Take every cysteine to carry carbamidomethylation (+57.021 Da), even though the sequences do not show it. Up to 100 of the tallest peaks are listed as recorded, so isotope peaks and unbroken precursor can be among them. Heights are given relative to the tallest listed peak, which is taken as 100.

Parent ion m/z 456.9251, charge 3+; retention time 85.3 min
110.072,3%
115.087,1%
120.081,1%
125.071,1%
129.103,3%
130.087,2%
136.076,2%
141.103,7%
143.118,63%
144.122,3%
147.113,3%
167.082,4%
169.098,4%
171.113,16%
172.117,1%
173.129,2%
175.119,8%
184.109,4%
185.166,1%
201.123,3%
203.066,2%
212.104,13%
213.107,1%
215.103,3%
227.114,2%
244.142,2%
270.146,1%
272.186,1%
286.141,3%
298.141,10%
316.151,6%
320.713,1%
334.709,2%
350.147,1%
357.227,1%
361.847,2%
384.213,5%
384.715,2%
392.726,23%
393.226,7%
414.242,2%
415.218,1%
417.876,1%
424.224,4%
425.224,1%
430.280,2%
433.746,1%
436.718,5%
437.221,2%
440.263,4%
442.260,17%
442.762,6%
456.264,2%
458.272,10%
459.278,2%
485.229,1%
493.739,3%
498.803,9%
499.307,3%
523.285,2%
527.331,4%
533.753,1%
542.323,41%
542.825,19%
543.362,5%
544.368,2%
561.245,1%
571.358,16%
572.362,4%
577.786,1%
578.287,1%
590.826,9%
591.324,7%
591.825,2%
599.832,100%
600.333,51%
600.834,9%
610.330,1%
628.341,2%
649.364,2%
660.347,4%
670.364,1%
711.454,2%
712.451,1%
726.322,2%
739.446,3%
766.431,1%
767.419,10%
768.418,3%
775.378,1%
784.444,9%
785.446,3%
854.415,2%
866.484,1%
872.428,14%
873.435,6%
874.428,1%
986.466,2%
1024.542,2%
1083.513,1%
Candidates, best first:
1. AVDSLVPIGRGQ(deam)R (confidence 95%)
Modified residues: deamidation on Q12
Calculated mass: 1367.7521 Da
Bonds covered: 7 of 12
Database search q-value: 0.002
Fragment ions: a2 (143.118); a2 M+1 (144.122); b2 (171.113); b2 M+1 (172.117); int(SL-CO) (173.129); y1 (175.119); int(SL) (201.123); int(DS) (203.066); int(VD) (215.103); b3 (286.141); int(DSL-H2O) (298.141); int(DSL) (316.151); y7-NH3^2+ (384.213); y7-NH3^2+ M+1 (384.715); y7^2+ (392.726); y7^2+ M+1 (393.226); int(VDSL) (415.218); y8-NH3^2+ (433.746); y8^2+ (442.260); y8^2+ M+1 (442.762); y9^2+ (498.803); y9^2+ M+1 (499.307); y10^2+ (542.323); y10^2+ M+1 (542.825); y11-H2O^2+ (590.826); y11-H2O^2+ M+1 (591.324); y11-H2O^2+ M+2 (591.825); y11^2+ (599.832); y11^2+ M+1 (600.333); y11^2+ M+2 (600.834); int(PIGRGQ(deam)) (610.330); y12^2+ (649.364); y6-NH3 (670.364); y7-NH3 (767.419); y7-NH3 M+1 (768.418); y7 (784.444); y7 M+1 (785.446); y8-NH3 (866.484)

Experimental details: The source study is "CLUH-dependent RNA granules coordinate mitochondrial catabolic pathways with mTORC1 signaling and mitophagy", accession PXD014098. Taxonomy: Mus musculus. Cleaved with trypsin. Acquisition details: instrument Q Exactive, fragmentation HCD.